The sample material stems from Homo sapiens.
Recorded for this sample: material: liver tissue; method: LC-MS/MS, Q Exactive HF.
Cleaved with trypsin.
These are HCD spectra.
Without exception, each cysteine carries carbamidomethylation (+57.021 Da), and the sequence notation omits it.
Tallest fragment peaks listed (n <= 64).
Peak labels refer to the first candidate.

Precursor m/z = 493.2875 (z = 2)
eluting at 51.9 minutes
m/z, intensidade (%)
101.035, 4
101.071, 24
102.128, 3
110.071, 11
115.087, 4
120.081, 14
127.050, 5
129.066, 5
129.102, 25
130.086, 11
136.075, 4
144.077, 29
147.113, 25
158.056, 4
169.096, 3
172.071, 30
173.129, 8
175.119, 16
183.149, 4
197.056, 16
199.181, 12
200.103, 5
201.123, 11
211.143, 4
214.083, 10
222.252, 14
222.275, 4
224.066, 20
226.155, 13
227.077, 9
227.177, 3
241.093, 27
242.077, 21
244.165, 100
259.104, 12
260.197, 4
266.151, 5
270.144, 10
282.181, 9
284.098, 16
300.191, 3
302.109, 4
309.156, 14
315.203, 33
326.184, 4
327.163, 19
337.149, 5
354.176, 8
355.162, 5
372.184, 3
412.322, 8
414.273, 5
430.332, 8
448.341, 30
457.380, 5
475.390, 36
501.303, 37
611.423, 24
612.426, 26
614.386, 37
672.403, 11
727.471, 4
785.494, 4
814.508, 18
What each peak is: 147.11 is y1 | 244.17 is y2 | 315.20 is y3 | 414.27 is y4 | 501.30 is y5 | 614.39 is y6 | 727.47 is y7 | 814.51 is y8 | 172.07 is b1 | 259.10 is b2 | 372.18 is b3 | 129.10 is y1-H2O | 130.09 is y1-NH3 | 226.16 is y2-H2O | 241.09 is b2-H2O | 242.08 is b2-NH3 | 354.18 is b3-H2O | 355.16 is b3-NH3 | 144.08 is a1 | 169.10 is internal-AP | 173.13 is internal-SL-CO | 199.18 is internal-LL-CO | 201.12 is internal-SL | 227.18 is internal-LL | 282.18 is internal-LSV-H2O | 300.19 is internal-LSV | 101.07 is immonium Q
Top candidate: [Carbamyl]-QSLLSVAPK, confident, 99%
Calculated monoisotopic mass: 984.5604 Da; Precursor mass error: +0.1 ppm; Explained intensity: 57%; Bonds covered: 8 of 8; From protein: 4-aminobutyrate aminotransferase, mitochondrial (ABAT, P80404); Location: 145-153; Organism: Homo sapiens